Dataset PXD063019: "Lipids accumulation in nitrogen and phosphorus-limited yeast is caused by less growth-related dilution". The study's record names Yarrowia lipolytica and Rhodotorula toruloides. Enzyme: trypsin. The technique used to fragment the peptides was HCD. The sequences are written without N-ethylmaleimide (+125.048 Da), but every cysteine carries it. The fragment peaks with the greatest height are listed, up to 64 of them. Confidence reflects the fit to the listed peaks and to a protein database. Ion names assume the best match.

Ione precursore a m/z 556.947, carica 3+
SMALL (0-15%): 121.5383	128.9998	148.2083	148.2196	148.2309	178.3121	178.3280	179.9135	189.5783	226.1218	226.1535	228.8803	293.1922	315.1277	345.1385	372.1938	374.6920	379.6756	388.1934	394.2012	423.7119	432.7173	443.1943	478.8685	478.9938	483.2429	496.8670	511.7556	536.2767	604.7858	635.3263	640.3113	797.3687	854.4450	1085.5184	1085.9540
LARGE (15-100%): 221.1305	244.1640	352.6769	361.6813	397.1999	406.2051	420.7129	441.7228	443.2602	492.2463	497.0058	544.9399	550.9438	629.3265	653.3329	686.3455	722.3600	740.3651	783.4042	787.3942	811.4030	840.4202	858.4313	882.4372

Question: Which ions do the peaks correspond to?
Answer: 244.1640 y2 +PK; 443.2602 y4 +AQ; 629.3265 y6 +AD; 686.3455 y7 +G; 787.3942 y8 +T; 394.2012 y8^2+; 858.4313 y9 +A; 372.1938 b3 +RQS; 653.3329 b6 +PPS; 740.3651 b7 +S; 811.4030 b8 +A; 406.2051 b8^2+; 882.4372 b9 +A; 441.7228 b9^2+; 492.2463 b10^2+ +T; 226.1535 y2-H2O; 840.4202 y9-H2O; 420.7129 y9-H2O^2+; 1085.5184 y12-H2O; 226.1218 b4-H2O^2+; 635.3263 b6-H2O; 722.3600 b7-H2O; 361.6813 b7-H2O^2+; 397.1999 b8-H2O^2+; 432.7173 b9-H2O^2+; 483.2429 b10-H2O^2+; 511.7556 b11-H2O^2+; 604.7858 b13-H2O^2+; 640.3113 b14-H2O^2+; 783.4042 a8; 854.4450 a9; 550.9438 p-H2O^3+; 315.1277 internal DAQ; 345.1385 internal TGAD

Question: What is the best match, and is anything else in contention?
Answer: RQSPPSSAATGADAQPK
How sure: very high, 99%

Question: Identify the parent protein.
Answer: Chromatin remodeling complex subunit (AAT19DRAFT_16000, A0A2T0A5F8, Rhodotorula toruloides), residues 1936 to 1952 (other genes whose proteins hold it: 1).

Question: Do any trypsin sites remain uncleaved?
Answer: Uncut after R1; total 1.

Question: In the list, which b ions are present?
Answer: b3, b6, b7, b8, b9 and b10.

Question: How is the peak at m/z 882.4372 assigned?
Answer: m/z 882.4372 = b9; the first 9 residues (RQSPPSSAA), charge 1+.